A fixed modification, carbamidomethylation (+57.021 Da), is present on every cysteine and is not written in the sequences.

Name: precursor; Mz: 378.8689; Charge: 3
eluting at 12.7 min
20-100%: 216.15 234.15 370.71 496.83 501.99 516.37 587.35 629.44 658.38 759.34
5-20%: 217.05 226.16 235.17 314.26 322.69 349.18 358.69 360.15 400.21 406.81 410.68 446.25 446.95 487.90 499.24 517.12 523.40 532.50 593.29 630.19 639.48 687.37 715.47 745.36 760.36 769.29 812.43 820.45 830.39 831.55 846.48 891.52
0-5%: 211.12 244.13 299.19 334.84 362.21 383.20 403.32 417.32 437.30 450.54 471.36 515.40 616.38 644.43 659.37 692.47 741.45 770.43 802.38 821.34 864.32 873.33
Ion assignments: y(2) = 234.15, y(9)^2+ = 496.83, a(3) or y(2)-18 = 216.15, y(8)^2+ = 446.25, y(7) = 820.45, y(7)^2+ = 410.68, y(8) = 891.52, y(10)^2+ = 532.50, y(5) = 593.29, b(7) = 639.48, y(3) = 349.18, y(10)-18^2+ = 523.40, b(3)-18 = 226.16, y(7) isotope = 821.34, b(3) = 244.13
Call: AATAARPFDSK
Estimated confidence: very high
Theoretical neutral mass: 1133.5829 Da
Bonds covered: 8 of 10
From protein: Myosin-3 (myo-3, P12844)
Residues: 25-35
Residues whose order the peaks leave open: A5-R6, S10-K11

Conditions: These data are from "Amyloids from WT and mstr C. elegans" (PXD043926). Organism(s): Caenorhabditis elegans. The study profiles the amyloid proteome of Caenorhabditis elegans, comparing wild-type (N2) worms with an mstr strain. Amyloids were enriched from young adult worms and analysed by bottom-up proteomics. Conditions of this sample: strain: N2; genotype: wild type; material: whole worms; time: young adult; extract: amyloid enrichment (water-recovered, NaCl-precipitated insoluble fraction). Digestion: trypsin. Fragment spectra were generated by HCD and measured on Orbitrap Fusion Lumos. The fragment scans are low resolution (about ±0.5 m/z).